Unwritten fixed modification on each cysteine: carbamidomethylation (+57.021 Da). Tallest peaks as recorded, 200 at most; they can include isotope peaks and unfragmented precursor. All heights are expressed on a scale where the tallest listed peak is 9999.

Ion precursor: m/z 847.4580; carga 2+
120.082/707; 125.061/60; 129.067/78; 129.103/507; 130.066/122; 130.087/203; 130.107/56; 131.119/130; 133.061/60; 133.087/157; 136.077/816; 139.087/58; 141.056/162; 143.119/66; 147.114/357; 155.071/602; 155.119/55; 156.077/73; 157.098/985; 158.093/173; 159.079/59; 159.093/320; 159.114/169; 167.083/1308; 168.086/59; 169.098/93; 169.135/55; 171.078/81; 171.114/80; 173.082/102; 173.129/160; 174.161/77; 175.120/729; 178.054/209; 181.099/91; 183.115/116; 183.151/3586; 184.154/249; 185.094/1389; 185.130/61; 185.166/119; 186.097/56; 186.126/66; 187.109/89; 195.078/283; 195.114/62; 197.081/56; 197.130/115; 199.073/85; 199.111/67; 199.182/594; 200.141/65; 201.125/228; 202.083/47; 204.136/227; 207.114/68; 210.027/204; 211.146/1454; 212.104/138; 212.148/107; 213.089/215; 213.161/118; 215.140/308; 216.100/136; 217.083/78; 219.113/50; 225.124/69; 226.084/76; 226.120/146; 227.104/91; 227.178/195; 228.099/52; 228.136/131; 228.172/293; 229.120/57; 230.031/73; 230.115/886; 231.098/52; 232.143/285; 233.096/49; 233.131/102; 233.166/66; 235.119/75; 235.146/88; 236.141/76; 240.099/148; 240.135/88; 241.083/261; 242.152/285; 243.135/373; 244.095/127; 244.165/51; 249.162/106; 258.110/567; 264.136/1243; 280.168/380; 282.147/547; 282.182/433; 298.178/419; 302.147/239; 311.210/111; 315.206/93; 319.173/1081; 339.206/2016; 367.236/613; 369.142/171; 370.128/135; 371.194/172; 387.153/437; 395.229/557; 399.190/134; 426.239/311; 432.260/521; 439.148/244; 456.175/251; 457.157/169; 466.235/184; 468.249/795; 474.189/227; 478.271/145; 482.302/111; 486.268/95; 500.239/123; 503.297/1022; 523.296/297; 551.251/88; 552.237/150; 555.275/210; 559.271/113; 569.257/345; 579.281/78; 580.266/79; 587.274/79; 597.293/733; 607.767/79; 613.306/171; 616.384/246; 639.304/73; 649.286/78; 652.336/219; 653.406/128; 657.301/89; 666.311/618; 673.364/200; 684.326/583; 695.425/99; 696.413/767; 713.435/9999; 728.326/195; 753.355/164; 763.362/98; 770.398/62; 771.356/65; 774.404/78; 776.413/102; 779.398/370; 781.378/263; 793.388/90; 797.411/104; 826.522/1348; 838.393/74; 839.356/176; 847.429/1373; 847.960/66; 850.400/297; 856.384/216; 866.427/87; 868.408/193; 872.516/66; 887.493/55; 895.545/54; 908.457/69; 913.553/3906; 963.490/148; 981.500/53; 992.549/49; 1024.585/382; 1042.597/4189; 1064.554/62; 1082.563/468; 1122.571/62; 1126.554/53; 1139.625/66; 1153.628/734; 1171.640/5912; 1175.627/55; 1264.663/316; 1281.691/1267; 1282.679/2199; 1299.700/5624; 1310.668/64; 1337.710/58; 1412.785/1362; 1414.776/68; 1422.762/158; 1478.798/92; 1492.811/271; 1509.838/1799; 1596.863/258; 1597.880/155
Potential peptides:
* PSPIQEESIPIALSGR (confident)
Modifications: none; Theoretical neutral mass: 1692.9046 Da; Error: -1.9 ppm; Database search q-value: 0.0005; Protein match: Probable ATP-dependent RNA helicase DDX6 (DDX6, P26196); Taxon: Homo sapiens; Neutral mass: 1692.901 Da; Residues whose order the peaks leave open: none
Fragment matches: 157.098: a2, 158.093: y1-17, 167.083: b2-18, 168.086: b2-18 iso1, 173.129: int(SI-28), 175.120: y1, 183.115: int(SI-18), 183.151: int(PI-28), 184.154: int(PI-28) iso1, 185.094: b2, 185.130: int(IA), 186.097: b2 iso1, 199.073: int(ES-18), 201.125: int(SI), 211.146: int(PI), 212.148: int(PI) iso1, 217.083: int(ES), 230.115: int(QE-28), 232.143: y2, 240.099: int(QE-18), 242.152: int(IQ), 258.110: int(QE), 264.136: b3-18, 280.168: int(SPI-18), 282.147: b3, 282.182: int(PIA), 298.178: int(SPI), 302.147: y3-17, 319.173: y3, 339.206: int(PIQ), 367.236: a4, 369.142: int(QEE-18), 371.194: int(IQE), 387.153: int(QEE), 395.229: b4, 426.239: int(SPIQ), 432.260: y4, 468.249: int(PIQE), 474.189: int(QEES), 482.302: int(PIALS), 486.268: y5-17, 500.239: int(IQEE), 503.297: y5, 523.296: b5, 597.293: int(PIQEE), 616.384: y6, 652.336: b6, 684.326: int(PIQEES), 695.425: y7-18, 696.413: y7-17, 713.435: y7, 763.362: b7-18, 781.378: b7, 826.522: y8, 850.400: b8-18, 868.408: b8, 895.545: y9-18, 913.553: y9, 963.490: b9-18, 981.500: b9, 1024.585: y10-18, 1042.597: y10, 1153.628: y11-18, 1171.640: y11, 1281.691: y12-18, 1282.679: y12-17, 1299.700: y12, 1412.785: y13, 1492.811: y14-17, 1509.838: y14, 1596.863: y15

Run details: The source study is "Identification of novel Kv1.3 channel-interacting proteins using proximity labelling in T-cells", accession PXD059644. Sampled organism(s): Homo sapiens. Conditions of this sample: strain: Jurkat clone E6-1; material: cells; medium: RPMI-1640 with 10% FBS. enzyme=trypsin. Recorded on Q Exactive. The peak lists were processed by MaxQuant, which moves fragments of known charge to their 1+ m/z.